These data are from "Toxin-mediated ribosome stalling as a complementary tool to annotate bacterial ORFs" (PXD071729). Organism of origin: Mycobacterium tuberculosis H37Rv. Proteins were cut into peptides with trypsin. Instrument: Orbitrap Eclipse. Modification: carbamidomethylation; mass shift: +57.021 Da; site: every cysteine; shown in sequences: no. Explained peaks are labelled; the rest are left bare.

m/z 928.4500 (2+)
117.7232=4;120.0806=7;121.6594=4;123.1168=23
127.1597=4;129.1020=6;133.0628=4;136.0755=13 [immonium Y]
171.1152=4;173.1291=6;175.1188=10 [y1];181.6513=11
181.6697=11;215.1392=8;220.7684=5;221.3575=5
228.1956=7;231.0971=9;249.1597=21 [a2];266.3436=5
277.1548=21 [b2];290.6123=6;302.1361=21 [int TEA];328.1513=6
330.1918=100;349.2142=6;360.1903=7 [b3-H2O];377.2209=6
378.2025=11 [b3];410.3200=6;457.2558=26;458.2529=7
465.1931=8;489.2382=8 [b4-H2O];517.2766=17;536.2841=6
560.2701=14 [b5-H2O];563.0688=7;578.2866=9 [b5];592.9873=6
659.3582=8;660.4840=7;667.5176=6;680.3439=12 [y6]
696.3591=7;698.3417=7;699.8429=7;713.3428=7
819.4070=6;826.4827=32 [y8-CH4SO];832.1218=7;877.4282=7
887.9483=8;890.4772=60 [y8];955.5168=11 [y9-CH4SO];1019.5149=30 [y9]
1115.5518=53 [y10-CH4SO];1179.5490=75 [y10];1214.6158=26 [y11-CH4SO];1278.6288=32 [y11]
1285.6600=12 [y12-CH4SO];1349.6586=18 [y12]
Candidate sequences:
#1 YLTEAVCEPLGM(+15.99)VTTR 99%
Modified residues: oxidation on M12
Molecular formula: C79H130N20O27S2
Monoisotopic mass: 1854.8856 Da
Explained intensity: 55%
Bonds covered: 9 of 15
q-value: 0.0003
Protein: Conserved protein (Rv2257c, O53531)
Location: 122-137
Protein's organism: Mycobacterium tuberculosis
Order not shown by the fragments: Y1-L2, P9-L10, G11-T15